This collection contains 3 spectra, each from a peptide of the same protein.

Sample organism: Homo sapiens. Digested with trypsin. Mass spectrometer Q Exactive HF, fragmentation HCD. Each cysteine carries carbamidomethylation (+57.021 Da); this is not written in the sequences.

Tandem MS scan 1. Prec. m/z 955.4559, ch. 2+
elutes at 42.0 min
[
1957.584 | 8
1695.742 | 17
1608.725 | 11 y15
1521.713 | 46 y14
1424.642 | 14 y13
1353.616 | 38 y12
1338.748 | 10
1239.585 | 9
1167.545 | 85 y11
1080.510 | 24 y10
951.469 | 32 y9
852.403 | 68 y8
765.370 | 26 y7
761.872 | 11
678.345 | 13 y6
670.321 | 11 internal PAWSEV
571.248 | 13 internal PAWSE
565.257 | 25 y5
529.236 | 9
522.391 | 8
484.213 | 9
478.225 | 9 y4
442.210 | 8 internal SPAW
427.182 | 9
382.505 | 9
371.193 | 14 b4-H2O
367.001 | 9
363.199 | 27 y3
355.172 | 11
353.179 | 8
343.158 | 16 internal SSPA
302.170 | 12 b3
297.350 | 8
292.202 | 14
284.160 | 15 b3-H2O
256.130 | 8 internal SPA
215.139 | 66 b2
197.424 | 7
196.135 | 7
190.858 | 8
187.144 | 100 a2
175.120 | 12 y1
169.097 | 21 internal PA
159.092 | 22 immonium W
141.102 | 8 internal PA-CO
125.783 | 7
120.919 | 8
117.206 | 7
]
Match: TISSPAWSEVSSLSDSTR
ID confidence: 90%
Other candidates: nothing close

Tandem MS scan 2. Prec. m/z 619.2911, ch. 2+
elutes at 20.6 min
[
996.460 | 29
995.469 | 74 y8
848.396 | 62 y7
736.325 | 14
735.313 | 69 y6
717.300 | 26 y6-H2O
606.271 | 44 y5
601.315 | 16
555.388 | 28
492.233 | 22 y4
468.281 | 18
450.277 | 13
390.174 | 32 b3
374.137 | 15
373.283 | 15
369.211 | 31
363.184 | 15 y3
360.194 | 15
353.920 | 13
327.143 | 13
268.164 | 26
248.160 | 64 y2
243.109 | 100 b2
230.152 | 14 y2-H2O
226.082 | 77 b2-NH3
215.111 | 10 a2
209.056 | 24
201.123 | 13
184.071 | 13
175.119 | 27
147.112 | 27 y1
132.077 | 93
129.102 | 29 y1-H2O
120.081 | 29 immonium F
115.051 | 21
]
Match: NQFLENEDTK
ID confidence: 99%
Other candidates: nothing close

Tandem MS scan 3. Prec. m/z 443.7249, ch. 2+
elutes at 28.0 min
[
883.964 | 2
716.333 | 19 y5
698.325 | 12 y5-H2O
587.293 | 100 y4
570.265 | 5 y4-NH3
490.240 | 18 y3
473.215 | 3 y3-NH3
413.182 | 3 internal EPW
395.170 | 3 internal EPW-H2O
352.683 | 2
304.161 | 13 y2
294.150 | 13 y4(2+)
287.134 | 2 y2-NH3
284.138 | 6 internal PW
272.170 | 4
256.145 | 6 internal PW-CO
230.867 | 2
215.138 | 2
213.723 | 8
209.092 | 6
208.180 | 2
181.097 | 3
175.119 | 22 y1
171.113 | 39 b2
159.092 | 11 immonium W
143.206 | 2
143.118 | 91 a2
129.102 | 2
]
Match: GLEPWER
ID confidence: 99%
Other candidates: nothing close

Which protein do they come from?
Ankyrin repeat domain-containing protein 11 (ANKRD11, Q6UB99).